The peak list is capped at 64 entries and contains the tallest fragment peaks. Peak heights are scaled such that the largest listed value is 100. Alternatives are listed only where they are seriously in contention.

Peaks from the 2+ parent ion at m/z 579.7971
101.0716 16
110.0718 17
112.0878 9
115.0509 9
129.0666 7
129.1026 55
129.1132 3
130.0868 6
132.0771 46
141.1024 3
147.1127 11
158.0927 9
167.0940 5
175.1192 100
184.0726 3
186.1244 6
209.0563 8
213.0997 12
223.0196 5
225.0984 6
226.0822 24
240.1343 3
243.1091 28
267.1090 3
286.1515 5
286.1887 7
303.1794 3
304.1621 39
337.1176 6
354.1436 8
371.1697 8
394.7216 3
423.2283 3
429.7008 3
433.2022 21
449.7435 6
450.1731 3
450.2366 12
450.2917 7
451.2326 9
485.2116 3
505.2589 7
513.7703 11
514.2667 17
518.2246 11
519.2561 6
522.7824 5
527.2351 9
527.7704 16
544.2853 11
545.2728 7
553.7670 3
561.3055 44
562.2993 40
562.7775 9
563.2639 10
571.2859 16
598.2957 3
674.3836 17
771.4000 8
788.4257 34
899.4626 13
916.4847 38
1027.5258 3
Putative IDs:
* NQQNIKEER - very high, 99%
Precursor error: +0.6 ppm; Explained intensity: 58%; Protein: Cingulin-like protein 1 (CGNL1, Q0VF96); Location: 636-644; Residues whose order the peaks leave open: none
Peak labels:
101.0716  immonium Q
112.0878  immonium R-NH3
129.1132  immonium R
158.0927  y1-NH3+
175.1192  y1+
225.0984  b2-H2O+
226.0822  b2-NH3+
243.1091  b2+
286.1515  y2-H2O+
304.1621  y2+
354.1436  b3-NH3+
371.1697  b3+
394.7216  y6++
433.2022  y3+
449.7435  y7-H2O++
450.2366  y7-NH3++
485.2116  b4+
513.7703  y8-H2O++
514.2667  y8-NH3++
522.7824  y8++
561.3055  y4+
571.2859  p-NH3++
598.2957  b5+
674.3836  y5+
771.4000  y6-NH3+
788.4257  y6+
899.4626  y7-NH3+
916.4847  y7+
1027.5258  y8-NH3+

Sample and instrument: The biological material was derived from Homo sapiens. Proteins were subjected to digestion with trypsin. The data were collected using HCD fragmentation.